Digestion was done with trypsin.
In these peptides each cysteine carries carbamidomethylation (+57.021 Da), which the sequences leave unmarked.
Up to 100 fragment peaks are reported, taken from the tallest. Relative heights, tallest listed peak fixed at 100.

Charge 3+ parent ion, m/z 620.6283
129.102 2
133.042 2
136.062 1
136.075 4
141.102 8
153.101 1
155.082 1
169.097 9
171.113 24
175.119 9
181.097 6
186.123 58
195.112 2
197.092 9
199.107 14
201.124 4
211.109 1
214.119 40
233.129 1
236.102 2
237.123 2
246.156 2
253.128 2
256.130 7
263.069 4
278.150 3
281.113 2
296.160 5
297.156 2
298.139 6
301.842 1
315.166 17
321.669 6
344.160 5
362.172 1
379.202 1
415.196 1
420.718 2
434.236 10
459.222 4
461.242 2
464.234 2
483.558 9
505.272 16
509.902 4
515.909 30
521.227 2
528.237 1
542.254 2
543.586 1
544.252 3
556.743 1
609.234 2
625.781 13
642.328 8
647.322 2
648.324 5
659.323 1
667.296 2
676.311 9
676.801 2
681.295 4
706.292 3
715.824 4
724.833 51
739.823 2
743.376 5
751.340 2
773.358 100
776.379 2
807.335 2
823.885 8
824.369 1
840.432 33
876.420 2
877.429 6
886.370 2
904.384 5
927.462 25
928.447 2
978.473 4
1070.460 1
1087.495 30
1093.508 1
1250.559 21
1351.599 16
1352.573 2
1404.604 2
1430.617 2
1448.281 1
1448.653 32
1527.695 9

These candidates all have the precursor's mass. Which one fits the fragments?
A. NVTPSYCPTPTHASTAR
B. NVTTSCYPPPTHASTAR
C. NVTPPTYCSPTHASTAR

(C)
Matched b and y ions: 15 for A, 13 for B and 23 for C.

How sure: very high, 99%
Assigned peaks: y14++ 773.358, a2+ 186.123, y13++ 724.833, b2+ 214.119, y8+ 840.432, y13+ 1448.653, y14+++ 515.909, y10+ 1087.495, y9+ 927.462, TP-CO internal 171.113, y11+ 1250.559, b3+ 315.166, y5+ 505.272, y12+ 1351.599, TP internal 199.107, y11++ 625.781, y4+ 434.236, y14-H2O+ 1527.695, b2-NH3+ 197.092, y12++ 676.311, y1+ 175.119, y6+ 642.328, y15++ 823.885, y6++ 321.669, b3-NH3+ 298.139, TP-H2O internal 181.097, PTY-H2O internal 344.160, y7+ 743.376, TPP internal 296.160, PPTY internal 459.222, imm(Y) 136.075, y13-H2O++ 715.824, VT internal 201.124, TPP-H2O internal 278.150, y10++ 544.252, y9++ 464.234, y2+ 246.156, PP internal 195.112, y12-H2O++ 667.296, PTYCS internal 609.234, imm(C(cam)) 133.042, b3-H2O+ 297.156, y8++ 420.718, y10-NH3+ 1070.460, PTY internal 362.172